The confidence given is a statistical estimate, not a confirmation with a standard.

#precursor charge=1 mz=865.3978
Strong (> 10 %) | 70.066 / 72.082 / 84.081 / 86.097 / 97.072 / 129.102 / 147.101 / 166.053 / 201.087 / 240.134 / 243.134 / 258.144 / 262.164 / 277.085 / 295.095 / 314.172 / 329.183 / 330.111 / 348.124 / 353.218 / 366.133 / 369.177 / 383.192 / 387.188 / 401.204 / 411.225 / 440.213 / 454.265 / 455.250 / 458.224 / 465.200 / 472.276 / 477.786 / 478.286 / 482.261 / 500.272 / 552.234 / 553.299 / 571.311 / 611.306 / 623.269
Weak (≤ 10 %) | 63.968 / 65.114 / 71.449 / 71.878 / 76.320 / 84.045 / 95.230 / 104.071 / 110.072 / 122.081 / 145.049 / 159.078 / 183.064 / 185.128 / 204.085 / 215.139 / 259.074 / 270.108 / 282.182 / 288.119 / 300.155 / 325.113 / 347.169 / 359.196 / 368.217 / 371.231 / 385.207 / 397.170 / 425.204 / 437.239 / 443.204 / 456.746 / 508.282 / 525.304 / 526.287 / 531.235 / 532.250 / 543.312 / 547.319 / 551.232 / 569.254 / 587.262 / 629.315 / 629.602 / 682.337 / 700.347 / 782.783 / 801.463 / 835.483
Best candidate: LEASVAEM(+15.99) - 0.99
Calculated monoisotopic mass: 864.3899 Da
Error: +0.7 ppm
Intensity explained: 63%
Cleavages seen: 6 of 7
Protein: Kinetochore-associated protein DSN1 homolog (DSN1, Q9H410)
Measured neutral mass: 864.391 Da
Stretches of unproven order: L1-E2
Ion assignments:
ion	m/z
y3	366.13
y1	166.05
b5-H2O	482.26
y2	295.10
y2-H2O	277.09
b4-H2O	383.19
b3	314.17
b2	243.13
y4	465.20
imm. L/I	86.10
internal EASV	387.19
y5	552.23
b5	500.27
internal ASV	258.14
internal ASV-H2O	240.13
a5	472.28
y6	623.27
b6-H2O	553.30
b4	401.20
internal EA	201.09
imm. V	72.08
b6	571.31
y3-H2O	348.12
internal ASVA	329.18
b7-H2O	682.34
b7	700.35
a6	543.31
internal EAS-H2O	270.11
internal VAE	300.16
a2	215.14
internal EAS	288.12
imm. E-H2O	84.05
internal AS	159.08

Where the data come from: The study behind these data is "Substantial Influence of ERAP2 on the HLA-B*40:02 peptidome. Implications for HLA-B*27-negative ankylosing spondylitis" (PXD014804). Sample from Homo sapiens. Recorded for this sample: strain: HMy2.C1R transfected with HLA-B*40:02; material: B lymphoblastoid cells; extract: HLA class I-bound peptides (W6/32 immunoaffinity, acid elution). The peptides were measured without protease digestion. MS instrument: Q Exactive | fragmentation: HCD.